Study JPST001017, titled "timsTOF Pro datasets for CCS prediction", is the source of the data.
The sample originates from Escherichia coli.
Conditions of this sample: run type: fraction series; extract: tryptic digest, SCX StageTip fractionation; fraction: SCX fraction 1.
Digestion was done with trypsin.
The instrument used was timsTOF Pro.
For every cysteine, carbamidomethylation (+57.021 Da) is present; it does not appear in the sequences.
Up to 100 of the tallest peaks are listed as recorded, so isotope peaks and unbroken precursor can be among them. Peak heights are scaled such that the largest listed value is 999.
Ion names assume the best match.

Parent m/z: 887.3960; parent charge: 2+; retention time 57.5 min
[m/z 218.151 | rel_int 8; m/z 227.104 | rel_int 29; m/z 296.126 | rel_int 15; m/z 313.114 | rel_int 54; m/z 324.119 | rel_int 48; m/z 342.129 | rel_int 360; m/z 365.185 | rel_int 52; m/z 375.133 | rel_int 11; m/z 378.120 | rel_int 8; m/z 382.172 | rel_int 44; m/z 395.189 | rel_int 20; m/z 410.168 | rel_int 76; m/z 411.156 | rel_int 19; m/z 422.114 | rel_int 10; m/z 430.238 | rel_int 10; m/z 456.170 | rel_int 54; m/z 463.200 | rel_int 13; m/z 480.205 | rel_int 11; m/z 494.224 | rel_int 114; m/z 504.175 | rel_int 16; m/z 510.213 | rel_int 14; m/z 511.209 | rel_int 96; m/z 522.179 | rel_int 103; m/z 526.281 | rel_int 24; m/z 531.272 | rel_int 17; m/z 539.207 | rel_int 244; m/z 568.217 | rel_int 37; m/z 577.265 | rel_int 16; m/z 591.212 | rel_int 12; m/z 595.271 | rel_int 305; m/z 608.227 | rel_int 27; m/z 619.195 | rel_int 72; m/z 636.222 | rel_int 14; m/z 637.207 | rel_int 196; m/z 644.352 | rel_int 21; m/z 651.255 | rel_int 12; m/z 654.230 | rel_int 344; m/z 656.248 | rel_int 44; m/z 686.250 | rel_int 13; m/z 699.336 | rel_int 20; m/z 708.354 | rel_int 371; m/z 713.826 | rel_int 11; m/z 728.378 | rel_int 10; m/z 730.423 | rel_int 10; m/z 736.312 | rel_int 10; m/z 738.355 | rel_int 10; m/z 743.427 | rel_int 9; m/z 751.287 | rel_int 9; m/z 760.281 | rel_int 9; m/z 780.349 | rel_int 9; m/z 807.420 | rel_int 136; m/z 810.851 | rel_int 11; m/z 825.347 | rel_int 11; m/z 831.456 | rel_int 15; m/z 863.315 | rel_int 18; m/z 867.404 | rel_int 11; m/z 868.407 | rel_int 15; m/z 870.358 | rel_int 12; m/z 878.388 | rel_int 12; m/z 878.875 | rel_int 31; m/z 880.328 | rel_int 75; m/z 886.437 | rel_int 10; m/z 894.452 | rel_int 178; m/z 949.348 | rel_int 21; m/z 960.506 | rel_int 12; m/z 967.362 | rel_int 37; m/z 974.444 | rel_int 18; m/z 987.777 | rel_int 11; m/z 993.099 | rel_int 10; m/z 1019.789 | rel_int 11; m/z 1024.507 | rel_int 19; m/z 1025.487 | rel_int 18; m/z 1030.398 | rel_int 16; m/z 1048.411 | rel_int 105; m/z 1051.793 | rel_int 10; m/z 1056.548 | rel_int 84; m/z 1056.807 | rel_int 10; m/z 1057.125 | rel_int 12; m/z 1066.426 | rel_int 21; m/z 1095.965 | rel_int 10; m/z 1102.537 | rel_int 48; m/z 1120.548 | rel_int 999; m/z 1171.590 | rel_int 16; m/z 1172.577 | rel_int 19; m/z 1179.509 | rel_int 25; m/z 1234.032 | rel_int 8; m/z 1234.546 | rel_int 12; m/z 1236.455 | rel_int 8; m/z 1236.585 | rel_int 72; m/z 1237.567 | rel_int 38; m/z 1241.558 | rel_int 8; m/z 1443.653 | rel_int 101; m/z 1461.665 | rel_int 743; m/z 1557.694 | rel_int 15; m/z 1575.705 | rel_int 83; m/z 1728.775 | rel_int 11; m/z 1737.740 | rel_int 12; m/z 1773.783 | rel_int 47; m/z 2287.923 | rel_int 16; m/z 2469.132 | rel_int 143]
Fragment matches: 218.151: y2 +AK; 365.185: y3 +M[Oxidation]; 494.224: y4 +E; 595.271: y5 +T; 708.354: y6 +L; 807.420: y7 +V; 894.452: y8 +S; 1120.548: y10 +PE; 1461.665: y13 +PED; 1575.705: y14 +N; 313.114: b3 +[Gln->pyro-Glu]-QSN; 410.168: b4 +P; 539.207: b5 +E; 654.230: b6 +D; 751.287: b7 +P; 880.328: b8 +E; 967.362: b9 +S; 1066.426: b10 +V; 1179.509: b11 +L; 531.272: y5-64; 577.265: y5-18; 743.427: y7-64; 1056.548: y10-64; 1102.537: y10-18; 1443.653: y13-18; 1557.694: y14-18; 522.179: b5-17; 636.222: b6-18; 637.207: b6-17; 949.348: b9-18; 1048.411: b10-18; 382.172: a4; 511.209: a5; 878.388: prec-18^2+; 878.875: prec-17^2+; 1773.783: prec; 324.119: int PED-18; 342.129: int PED; 456.170: int NPED; 526.281: int PESVL; 568.217: int PEDPE
Best match: [Gln->pyro-Glu]-QSNPEDPESVLTEM[Oxidation]AK
Estimated confidence: 0.99
Not ruled out: nothing close
Modified residues: cyclisation to pyroglutamate on the N-terminus and oxidation on M14
Calculated monoisotopic mass: 1772.7775 Da
Source protein: Oxidoreductase UcpA (ucpA, Q8XBJ4)
Position in protein: 199-214
Taxon: Escherichia coli
Precursor neutral mass: 1772.777 Da
Residues whose order the peaks leave open: Q1-S2, A15-K16